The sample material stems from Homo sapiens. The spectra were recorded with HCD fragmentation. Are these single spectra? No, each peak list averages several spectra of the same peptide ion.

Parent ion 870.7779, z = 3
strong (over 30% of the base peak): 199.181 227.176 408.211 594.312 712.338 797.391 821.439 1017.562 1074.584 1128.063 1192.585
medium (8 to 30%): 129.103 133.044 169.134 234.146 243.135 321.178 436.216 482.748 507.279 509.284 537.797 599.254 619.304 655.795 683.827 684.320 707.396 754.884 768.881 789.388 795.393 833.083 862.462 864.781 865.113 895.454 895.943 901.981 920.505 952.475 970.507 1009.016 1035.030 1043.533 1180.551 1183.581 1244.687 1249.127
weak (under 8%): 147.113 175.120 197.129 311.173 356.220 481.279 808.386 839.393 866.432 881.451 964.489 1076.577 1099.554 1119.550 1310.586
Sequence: LLEGEEHRLC(cam)EGIGPVNISVSSSK
Assignment confidence: firm, 99%
Lower-ranked matches: none close
PTMs: carbamidomethylation on C10
Elemental formula: C110H184N32O39S
Bonds covered: 22 of 23
Taxon: Homo sapiens
Fragment assignments:
y1-H2O	129.103
imm C(cam)	133.044
y1	147.113
int(PV-CO)	169.134
int(PV)	197.129
a2	199.181
b2	227.176
y2	234.146
int(LE)	243.135
int(PVN)	311.173
y3	321.178
b3	356.220
y4	408.211
b8++	482.748
y5	507.279
y10++	509.284
y11++	537.797
y6	594.312
b10++	619.304
b11++	683.827
b11++ isotope	684.320
y7	707.396
b12++	712.338
b13++	768.881
y22+++	795.393
b14++	797.391
b7	808.386
y8	821.439
y23+++	833.083
prec-H2O+++	864.781
prec-NH3+++	865.113
b16++	895.454
b16++ isotope	895.943
y17++	901.981
y9	920.505
b17++	952.475
b8	964.489
y18++	970.507
b18++	1009.016
y10	1017.562
y19++	1035.030
b19-H2O++	1043.533
y11	1074.584
y20++	1099.554
y21-NH3++	1119.550
y21++	1128.063
y22-H2O++	1183.581
y22++	1192.585
y13	1244.687
y23++	1249.127